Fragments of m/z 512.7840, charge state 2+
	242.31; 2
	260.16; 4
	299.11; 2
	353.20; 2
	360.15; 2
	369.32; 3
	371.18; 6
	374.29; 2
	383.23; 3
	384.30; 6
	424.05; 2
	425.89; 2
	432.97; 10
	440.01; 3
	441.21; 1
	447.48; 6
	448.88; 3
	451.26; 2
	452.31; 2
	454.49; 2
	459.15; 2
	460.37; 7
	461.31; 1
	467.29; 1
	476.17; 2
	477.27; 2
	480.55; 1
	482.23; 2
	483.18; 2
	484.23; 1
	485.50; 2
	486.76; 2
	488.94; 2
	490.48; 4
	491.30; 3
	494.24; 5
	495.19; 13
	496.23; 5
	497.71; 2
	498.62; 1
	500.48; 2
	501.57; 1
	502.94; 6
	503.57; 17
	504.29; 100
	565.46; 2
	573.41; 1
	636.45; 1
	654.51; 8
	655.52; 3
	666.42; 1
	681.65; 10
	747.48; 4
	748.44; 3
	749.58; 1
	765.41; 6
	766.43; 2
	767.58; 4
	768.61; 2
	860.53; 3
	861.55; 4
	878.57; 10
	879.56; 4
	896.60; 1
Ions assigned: y2 = 260.16 | y4 = 460.37 | y5 = 654.51 | y6 = 767.58 | y6^2 = 384.30 | y7^2 = 432.97 | b3 = 371.18 | b6 = 765.41 | b7 = 878.57 | b6-18 = 747.48 | b7-18 = 860.53 | precursor-18^2 = 503.57 | y4+i = 461.31 | y5+i = 655.52 | b6+i = 766.43 | y6+i = 768.61 | b7+i = 879.56
Proposed peptide: C(+57.02)PLH(+57.02)TVLK
P(correct): 90%
Calculated monoisotopic mass: 1023.5535 Da
Explained intensity: 31%
Precursor neutral mass: 1023.553 Da

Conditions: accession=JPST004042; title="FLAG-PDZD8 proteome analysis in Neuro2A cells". Source species: Mus musculus. The enzyme used for digestion was trypsin. Measured on LTQ Orbitrap. Low-resolution MS/MS; allow 0.5 m/z on fragment masses.